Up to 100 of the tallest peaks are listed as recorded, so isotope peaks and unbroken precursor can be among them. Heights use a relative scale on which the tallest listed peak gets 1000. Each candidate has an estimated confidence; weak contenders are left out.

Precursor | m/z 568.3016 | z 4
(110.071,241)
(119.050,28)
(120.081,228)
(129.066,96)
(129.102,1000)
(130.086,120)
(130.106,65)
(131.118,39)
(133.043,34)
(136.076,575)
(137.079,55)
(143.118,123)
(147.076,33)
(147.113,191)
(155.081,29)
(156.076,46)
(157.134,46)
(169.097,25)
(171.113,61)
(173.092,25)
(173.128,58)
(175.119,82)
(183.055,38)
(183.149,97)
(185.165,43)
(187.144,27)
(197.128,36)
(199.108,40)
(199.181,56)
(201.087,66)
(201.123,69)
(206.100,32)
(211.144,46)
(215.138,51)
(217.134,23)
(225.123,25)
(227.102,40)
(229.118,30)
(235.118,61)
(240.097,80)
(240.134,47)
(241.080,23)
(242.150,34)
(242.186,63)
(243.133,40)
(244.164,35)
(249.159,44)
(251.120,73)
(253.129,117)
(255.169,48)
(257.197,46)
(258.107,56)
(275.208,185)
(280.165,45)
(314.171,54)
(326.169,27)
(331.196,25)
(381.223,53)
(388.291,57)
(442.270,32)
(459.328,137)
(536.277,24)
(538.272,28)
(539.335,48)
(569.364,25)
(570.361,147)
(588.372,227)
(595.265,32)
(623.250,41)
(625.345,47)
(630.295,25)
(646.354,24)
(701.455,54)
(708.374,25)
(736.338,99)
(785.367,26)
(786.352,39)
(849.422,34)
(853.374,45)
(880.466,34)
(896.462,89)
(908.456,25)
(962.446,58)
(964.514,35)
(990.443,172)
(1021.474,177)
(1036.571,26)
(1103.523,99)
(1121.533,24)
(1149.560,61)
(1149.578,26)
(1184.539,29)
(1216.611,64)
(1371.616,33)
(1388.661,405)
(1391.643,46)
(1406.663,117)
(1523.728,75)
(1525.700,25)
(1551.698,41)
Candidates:
#1 EQKPEVC[+57.0215]HLLGDYLEAIKK: near certain, 99%
Modifications: carbamidomethylation on C7; Calculated mass: 2269.1777 Da; Order not fixed by the main ion series: E1-Q2, K3-L9, G11-D12
Fragment assignments: 110.071 Imm-H; 129.102 y1-H2O; 130.086 y1-NH3; 130.106 y1-H2O M+1; 133.043 Imm-C(cam); 136.076 Imm-Y; 137.079 Imm-Y M+1; 143.118 internal LG-CO; 147.113 y1; 171.113 internal LG; 173.092 internal EA-CO; 199.108 internal PE-CO; 201.087 internal EA; 201.123 internal EV-CO; 215.138 internal LE-CO; 225.123 internal LE-H2O; 227.102 internal PE; 229.118 internal EV; 240.097 b2-H2O; 241.080 b2-NH3; 242.186 internal IK; 243.133 internal LE; 257.197 y2-H2O; 258.107 b2; 275.208 y2; 314.171 internal LEA; 326.169 internal PEV; 388.291 y3; 459.328 y4; 570.361 y5-H2O; 588.372 y5; 595.265 b5-NH3; 701.455 y6; 736.338 internal PEVC[+57.0215]HL; 785.367 b13++; 853.374 b7-H2O; 990.443 b8-H2O; 1036.571 y9; 1103.523 b9-H2O; 1121.533 b9; 1216.611 b10-H2O; 1388.661 b12-H2O; 1406.663 b12

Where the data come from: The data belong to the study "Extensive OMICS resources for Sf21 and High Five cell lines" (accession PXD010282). Species in the dataset: Spodoptera frugiperda and Trichoplusia ni. Sample details: strain: Sf21; material: cells; extract: tryptic peptides, high pH reversed-phase prefractionated; method: MaxQuant Andromeda peak list, HCD FTMS. The protein sample was treated with trypsin for digestion. Fragment m/z values are singly charged equivalents where a charge could be assigned, and as recorded otherwise.